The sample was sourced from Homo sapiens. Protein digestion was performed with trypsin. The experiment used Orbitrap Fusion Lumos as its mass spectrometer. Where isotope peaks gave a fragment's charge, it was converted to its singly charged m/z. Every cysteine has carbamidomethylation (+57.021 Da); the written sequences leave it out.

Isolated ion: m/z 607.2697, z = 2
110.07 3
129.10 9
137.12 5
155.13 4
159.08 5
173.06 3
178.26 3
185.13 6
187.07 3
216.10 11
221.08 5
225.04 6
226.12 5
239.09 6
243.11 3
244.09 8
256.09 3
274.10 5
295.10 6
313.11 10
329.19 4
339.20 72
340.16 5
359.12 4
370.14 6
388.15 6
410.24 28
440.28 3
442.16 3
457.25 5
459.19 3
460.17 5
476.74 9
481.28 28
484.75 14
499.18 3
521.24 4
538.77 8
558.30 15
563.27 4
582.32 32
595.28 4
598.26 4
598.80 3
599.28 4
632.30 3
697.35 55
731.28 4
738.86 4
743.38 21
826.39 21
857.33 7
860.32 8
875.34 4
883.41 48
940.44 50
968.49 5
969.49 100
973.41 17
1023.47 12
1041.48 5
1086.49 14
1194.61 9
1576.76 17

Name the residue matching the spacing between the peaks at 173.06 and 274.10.
The gap comes to 101.04. The residue that fits is threonine (T), residue mass 101.05.

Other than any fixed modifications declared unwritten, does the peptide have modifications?
Yes; a heavy SILAC label on R13.

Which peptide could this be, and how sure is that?
* GDTGGEDTAAPGR(+10.01)	99%

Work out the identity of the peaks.
y3+ (339.20) | y7+ (697.35) | y10+ (940.44) | y9+ (883.41) | y6+ (582.32) | y4+ (410.24) | y5+ (481.28) | y8+ (826.39) | y11-H2O+ (1023.47) | internal TGG (216.10) | b4-H2O+ (313.11) | internal GGE (244.09) | b10-H2O+ (857.33) | b5+ (388.15) | b5-H2O+ (370.14) | y1+ (185.13) | b3+ (274.10) | internal APG (226.12) | y11+ (1041.48) | internal TG (159.08) | b10+ (875.34) | internal GGED (359.12) | parent-H2O++ (598.26) | y11++ (521.24) | internal GE (187.07) | b6-H2O+ (499.18) | b3-H2O+ (256.09) | b2+ (173.06)

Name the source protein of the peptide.
dCTP pyrophosphatase 1 (DCTPP1, Q9H773), residues 10 to 22.